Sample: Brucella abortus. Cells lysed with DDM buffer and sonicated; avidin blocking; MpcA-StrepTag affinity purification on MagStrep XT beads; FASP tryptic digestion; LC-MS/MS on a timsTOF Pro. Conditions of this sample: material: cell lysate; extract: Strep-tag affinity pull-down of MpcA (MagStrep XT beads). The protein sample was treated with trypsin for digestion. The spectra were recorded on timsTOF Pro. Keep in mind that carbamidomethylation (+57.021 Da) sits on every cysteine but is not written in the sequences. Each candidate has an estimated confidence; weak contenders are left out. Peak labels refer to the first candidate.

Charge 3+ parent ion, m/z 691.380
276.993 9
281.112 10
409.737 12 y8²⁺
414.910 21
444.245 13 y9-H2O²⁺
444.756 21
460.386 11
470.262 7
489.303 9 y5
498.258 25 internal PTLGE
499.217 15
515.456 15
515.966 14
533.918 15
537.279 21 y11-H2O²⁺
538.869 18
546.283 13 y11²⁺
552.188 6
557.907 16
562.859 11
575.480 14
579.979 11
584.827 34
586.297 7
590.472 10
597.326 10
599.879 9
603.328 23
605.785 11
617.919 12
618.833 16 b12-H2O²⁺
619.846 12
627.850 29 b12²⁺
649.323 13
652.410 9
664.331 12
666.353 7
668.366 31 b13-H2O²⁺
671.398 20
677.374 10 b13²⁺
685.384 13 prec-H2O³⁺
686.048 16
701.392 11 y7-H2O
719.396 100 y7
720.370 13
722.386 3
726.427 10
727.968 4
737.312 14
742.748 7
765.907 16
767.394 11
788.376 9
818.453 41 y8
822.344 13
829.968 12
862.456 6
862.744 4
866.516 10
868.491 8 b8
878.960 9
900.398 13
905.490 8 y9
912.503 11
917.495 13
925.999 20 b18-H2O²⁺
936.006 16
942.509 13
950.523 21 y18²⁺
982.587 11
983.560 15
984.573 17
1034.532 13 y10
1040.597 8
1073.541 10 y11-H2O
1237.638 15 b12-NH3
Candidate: ATEIRVPTLGESVTEATIGK
Estimated probability: 90%
PTMs: none
Monoisotopic mass: 2071.1161 Da
Intensity explained: 39%
Bonds covered: 8 of 19
From protein: Dihydrolipoyllysine-residue succinyltransferase component of 2-oxoglutarate dehydrogenase complex (sucB, Q57AX6)
Species: Brucella abortus
Measured neutral mass: 2071.118 Da